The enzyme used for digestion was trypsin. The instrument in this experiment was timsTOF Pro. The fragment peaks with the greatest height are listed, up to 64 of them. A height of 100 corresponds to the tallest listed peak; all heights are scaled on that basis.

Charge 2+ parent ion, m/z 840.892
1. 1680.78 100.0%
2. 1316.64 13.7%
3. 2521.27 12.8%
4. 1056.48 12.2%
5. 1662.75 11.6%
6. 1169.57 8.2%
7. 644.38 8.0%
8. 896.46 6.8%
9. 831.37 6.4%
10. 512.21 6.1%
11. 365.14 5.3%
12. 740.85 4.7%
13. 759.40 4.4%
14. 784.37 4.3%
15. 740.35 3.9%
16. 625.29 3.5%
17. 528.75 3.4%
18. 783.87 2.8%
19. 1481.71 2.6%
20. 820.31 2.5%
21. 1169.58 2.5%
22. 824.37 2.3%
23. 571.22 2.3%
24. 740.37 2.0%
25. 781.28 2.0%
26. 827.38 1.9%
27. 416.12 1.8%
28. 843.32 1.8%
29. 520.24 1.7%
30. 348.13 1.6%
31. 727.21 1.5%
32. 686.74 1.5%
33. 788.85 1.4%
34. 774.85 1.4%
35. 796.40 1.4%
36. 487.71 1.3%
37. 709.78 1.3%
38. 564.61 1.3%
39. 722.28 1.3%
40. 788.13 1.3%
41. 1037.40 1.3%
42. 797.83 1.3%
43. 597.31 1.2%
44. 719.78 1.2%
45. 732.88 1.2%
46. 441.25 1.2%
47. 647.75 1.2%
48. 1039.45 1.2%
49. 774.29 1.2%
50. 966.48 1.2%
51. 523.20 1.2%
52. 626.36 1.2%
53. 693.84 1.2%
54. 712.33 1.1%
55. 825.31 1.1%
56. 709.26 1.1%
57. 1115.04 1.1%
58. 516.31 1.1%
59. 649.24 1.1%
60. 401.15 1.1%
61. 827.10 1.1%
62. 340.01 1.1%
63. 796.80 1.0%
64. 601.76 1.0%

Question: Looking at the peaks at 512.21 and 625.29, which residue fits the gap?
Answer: Observed 113.08, residue mass 113.08, matched to leucine or isoleucine (L/I).

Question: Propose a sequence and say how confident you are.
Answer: NSYFIC(cam)HDQEVIR (99%)

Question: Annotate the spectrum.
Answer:
516.31  y4
644.38  y5
759.40  y6
896.46  y7
1056.48  y8
528.75  y8^2
1169.57  y9
1316.64  y10
740.35  y11^2
783.87  y12^2
365.14  b3
512.21  b4
625.29  b5
1037.40  b8
647.75  b10^2
626.36  y5-H2O
1039.45  y8-NH3
520.24  y8-NH3^2
1680.78  p
740.85  y11^2 iso1
784.37  y12^2 iso1

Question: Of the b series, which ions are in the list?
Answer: b3, b4, b5, b8 and b10.

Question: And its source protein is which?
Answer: Phosphoglucomutase 2 (A0A8K9UPU1, Oncorhynchus mykiss), residues 476 to 488; number of other genes with the same peptide: 11.